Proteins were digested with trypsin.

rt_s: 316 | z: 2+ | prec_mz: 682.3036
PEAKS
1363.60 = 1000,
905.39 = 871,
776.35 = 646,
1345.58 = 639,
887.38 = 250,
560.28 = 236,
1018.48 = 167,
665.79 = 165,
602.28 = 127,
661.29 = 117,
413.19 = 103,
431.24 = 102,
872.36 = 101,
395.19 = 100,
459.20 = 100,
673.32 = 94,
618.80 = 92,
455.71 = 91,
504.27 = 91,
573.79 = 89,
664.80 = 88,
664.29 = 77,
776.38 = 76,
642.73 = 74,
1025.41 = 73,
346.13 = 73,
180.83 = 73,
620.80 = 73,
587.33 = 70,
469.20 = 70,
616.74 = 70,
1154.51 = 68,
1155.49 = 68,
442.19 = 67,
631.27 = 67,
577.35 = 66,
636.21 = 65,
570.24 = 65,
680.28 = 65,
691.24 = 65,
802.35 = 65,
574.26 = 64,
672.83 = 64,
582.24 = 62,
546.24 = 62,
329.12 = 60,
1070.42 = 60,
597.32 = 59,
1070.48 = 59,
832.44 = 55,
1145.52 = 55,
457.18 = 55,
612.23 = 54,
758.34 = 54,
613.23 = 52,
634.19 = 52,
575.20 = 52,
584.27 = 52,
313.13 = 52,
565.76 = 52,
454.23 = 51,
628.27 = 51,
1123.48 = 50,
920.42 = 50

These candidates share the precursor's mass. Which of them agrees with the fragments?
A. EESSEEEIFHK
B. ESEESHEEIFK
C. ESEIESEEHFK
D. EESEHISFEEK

Answer C: ESEIESEEHFK. Matched b and y ions stand at 4 for A, 4 for B, 9 for C and 3 for D.

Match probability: 99%
Identified fragments: precursor 1363.60, y7 905.39, y6 776.35, y7-H2O 887.38, y4 560.28, y8 1018.48, y3 431.24, b4 459.20, b3 346.13, b5-H2O 570.24, y9^2 574.26, b9 1070.42, y6-H2O 758.34, y9-NH3^2 565.76